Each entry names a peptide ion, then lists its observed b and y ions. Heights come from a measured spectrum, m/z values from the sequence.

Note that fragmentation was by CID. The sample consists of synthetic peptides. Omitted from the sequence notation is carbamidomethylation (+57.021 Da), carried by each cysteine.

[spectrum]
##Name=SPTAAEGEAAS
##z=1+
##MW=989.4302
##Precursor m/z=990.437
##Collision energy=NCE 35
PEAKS
428.214:10 b5
557.257:110 b6
563.231:30 y6
614.278:20 b7
634.268:30 y7
743.321:280 b8
806.353:20 y9
814.358:440 b9
885.395:999 b10

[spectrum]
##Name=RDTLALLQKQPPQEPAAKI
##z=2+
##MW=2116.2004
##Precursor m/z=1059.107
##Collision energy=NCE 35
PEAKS
486.267:20 b4
499.324:220 y5
557.304:10 b5
628.366:40 y6
724.417:40 y13++
780.959:60 y14++
816.478:20 y15++
853.478:90 y8
873.020:60 y16++
893.994:20 b16++
923.543:689 y17++
950.531:989 y9
981.057:999 y18++
993.560:60 b18++
1039.626:230 b9
1078.589:80 y10
1167.684:20 b10
1206.684:180 y11
1334.743:120 y12
1447.827:110 y13
1560.911:130 y14
1618.891:50 b14
1631.948:40 y15
1745.032:20 y16
1858.018:10 b17

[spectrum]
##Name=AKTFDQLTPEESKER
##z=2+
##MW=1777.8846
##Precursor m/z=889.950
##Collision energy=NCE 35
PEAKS
301.187:20 b3
304.162:10 y2
432.257:20 y3
448.255:20 b4
519.289:150 y4
563.282:290 b5
608.812:20 y10++
630.809:20 b11++
648.331:120 y5
666.326:20 y11++
674.325:30 b12++
691.341:30 b6
739.860:50 y12++
777.374:40 y6
790.384:360 y13++
802.894:30 b14++
804.425:160 b7
854.431:50 y14++
874.427:999 y7
905.473:130 b8
975.474:789 y8
1088.558:340 y9
1131.568:50 b10
1216.617:569 y10
1260.611:70 b11
1331.644:150 y11
1347.643:10 b12
1475.738:20 b13
1478.712:100 y12
1579.760:60 y13
1604.780:40 b14

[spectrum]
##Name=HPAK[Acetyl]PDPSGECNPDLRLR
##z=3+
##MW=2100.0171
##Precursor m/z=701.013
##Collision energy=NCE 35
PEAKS
235.119:160 b2
279.198:130 y4++
288.203:180 y2
385.238:20 y6++
442.259:10 y7++
444.304:20 y3
476.262:30 b4
522.274:110 y8++
529.749:40 b10++
557.388:120 y4
573.314:10 b5
586.796:30 y9++
615.306:20 y10++
666.786:30 b12++
672.415:80 y5
688.341:200 b6
707.349:999 y12++
764.862:20 y13++
769.468:20 y6
772.825:10 b14++
785.394:10 b7
813.389:260 y14++
829.367:30 b15++
872.426:20 b8
898.441:420 y15++
929.448:20 b9
933.960:989 y16++
963.960:10 b17++
982.486:170 y17++
1058.490:30 b10
1413.690:10 y12
1544.643:10 b14

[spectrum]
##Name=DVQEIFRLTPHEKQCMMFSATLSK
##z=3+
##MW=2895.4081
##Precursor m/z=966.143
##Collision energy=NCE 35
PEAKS
343.161:40 b3
347.229:40 y3
442.731:10 y8++
448.277:70 y4
472.204:90 b4
501.274:20 b8++
508.251:20 y9++
519.314:60 y5
551.798:50 b9++
585.288:20 b5
588.267:20 y10++
600.325:20 b10++
606.346:110 y6
652.296:30 y11++
668.854:120 b11++
716.343:200 y12++
732.356:40 b6
733.375:250 b12++
753.414:160 y7
780.865:130 y13++
797.423:300 b13++
849.394:130 y14++
861.452:230 b14++
884.455:220 y8
888.457:300 b7
897.920:879 y15++
941.467:220 b15++
948.444:350 y16++
1001.541:160 b8
1004.986:80 y17++
1006.988:150 b16++
1015.495:190 y9
1072.508:170 b17++
1083.037:130 y18++
1102.589:999 b9
1146.042:280 b18++
1156.571:230 y19++
1175.526:350 y10
1189.558:180 b19++
1199.642:40 b10
1213.113:160 y20++
1225.077:220 b20++
1275.601:180 b21++
1277.634:150 y21++
1303.584:360 y11
1332.143:310 b22++
1336.701:230 b11
1341.664:90 y22++
1375.659:230 b23++
1431.679:170 y12
1465.743:170 b12
1560.722:80 y13
1697.781:20 y14